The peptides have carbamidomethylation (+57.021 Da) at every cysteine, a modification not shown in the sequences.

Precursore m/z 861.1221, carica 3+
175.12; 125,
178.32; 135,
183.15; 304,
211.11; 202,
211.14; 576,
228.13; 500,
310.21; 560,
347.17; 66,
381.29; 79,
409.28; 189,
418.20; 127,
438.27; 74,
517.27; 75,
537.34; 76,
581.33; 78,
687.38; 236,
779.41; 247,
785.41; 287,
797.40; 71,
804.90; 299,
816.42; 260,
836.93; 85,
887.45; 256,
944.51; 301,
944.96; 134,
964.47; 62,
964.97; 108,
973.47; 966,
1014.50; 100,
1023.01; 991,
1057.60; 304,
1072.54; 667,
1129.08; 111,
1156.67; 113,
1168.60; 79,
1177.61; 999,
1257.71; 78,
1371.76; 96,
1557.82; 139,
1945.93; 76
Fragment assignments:
| m/z | ion |
|---|---|
| 175.12 | y(1) |
| 183.15 | int(PL-CO) |
| 211.11 | b(2)-NH3 |
| 211.14 | int(PL) |
| 228.13 | b(2) |
| 310.21 | int(PLV) |
| 347.17 | y(3) |
| 418.20 | y(4) |
| 438.27 | b(4) |
| 517.27 | y(5) |
| 537.34 | b(5) |
| 687.38 | y(7) |
| 785.41 | y(23)^3 |
| 816.42 | y(8) |
| 944.51 | y(9) |
| 1014.50 | y(20)-NH3^2 |
| 1023.01 | y(20)^2 |
| 1057.60 | y(10) |
| 1072.54 | y(21)^2 |
| 1129.08 | y(22)^2 |
| 1156.67 | y(11) |
| 1168.60 | y(23)-H2O^2 |
| 1177.61 | y(23)^2 |
| 1257.71 | y(12) |
| 1371.76 | y(13) |
Rank 1: VQPLVIGDTDGDNTVIKEGLVAGDR (confidence 0.50); VQPLVLGDTDGDNTVIKEGLVAGDR (confidence 0.50)
Precursor neutral mass: 2580.344 Da

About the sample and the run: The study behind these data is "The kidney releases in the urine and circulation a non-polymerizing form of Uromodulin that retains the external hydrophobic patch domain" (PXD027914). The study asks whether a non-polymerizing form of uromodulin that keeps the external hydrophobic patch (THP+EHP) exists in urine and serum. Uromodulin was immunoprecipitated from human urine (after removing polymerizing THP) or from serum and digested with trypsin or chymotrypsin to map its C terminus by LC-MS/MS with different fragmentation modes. Sample details: organism: Homo sapiens; method: Orbitrap Fusion Lumos, trypsin digest, EThcD. Protein digestion was performed with trypsin. Note that fragmentation was by HCD.